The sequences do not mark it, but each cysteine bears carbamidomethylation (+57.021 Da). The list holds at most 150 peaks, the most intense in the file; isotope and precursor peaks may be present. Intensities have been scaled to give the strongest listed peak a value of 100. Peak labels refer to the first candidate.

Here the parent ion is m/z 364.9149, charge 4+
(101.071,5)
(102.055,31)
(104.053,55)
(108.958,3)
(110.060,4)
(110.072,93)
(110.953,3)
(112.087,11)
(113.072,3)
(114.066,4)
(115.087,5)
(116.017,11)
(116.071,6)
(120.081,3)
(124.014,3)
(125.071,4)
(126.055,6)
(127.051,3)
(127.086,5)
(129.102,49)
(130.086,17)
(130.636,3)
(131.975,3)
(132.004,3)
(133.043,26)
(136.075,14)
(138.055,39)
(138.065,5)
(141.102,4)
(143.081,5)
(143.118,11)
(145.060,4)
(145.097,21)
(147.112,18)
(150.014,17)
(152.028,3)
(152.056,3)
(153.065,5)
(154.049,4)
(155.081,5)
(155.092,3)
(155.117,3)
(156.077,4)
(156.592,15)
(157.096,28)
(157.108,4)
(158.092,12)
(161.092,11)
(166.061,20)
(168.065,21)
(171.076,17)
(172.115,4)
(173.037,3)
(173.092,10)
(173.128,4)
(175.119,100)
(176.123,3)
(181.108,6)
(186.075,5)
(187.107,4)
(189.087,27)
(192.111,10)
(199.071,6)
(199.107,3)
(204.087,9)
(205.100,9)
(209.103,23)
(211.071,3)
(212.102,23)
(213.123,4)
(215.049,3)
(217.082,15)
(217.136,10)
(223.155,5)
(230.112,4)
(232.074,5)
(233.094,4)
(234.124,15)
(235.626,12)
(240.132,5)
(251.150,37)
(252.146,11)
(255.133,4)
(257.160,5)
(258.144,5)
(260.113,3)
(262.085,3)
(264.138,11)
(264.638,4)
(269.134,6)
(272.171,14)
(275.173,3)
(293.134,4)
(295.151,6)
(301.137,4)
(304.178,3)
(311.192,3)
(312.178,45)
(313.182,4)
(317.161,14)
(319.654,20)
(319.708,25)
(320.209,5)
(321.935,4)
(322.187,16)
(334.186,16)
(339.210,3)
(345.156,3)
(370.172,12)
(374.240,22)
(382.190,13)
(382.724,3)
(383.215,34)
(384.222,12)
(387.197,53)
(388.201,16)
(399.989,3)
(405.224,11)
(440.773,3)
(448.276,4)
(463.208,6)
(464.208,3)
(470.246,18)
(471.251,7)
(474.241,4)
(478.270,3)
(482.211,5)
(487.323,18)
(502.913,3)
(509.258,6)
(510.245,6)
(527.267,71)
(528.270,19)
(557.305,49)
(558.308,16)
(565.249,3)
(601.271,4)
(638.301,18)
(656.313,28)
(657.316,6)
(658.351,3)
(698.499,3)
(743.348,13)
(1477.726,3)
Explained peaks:
- 102.055: immonium E
- 104.053: immonium M
- 110.072: immonium H
- 112.087: immonium R-NH3
- 133.043: immonium C(cam)
- 156.592: y2 2+
- 157.108: y1-H2O
- 158.092: y1-NH3
- 175.119: y1
- 176.123: y1 isotope
- 192.111: y3 2+
- 217.136: a2
- 235.626: y4 2+
- 255.133: y5-H2O 2+
- 264.138: y5 2+
- 264.638: y5 2+ isotope
- 295.151: y2-NH3
- 312.178: y2
- 313.182: y2 isotope
- 319.654: y6-H2O 2+
- 322.187: int(LHA)
- 382.190: b3
- 383.215: y3
- 384.222: y3 isotope
- 470.246: y4
- 471.251: y4 isotope
- 509.258: y5-H2O
- 510.245: y5-NH3
- 527.267: y5
- 528.270: y5 isotope
- 638.301: y6-H2O
- 656.313: y6
- 657.316: y6 isotope
- 743.348: y7
Potential peptides:
- MLHACTSEGSAHR (confidence 99%)
Theoretical neutral mass: 1455.6347 Da; Matched intensity: 42%; Bond coverage: 8 of 12; Protein match: Hepatocyte growth factor activator serine protease (HGFAC, Q04756); Precursor neutral mass: 1455.630 Da

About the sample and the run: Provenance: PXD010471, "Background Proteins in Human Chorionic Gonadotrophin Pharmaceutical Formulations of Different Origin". The sample was prepared from Homo sapiens. Digestion enzyme: trypsin. MS2 spectra: HCD, acquired on Q Exactive.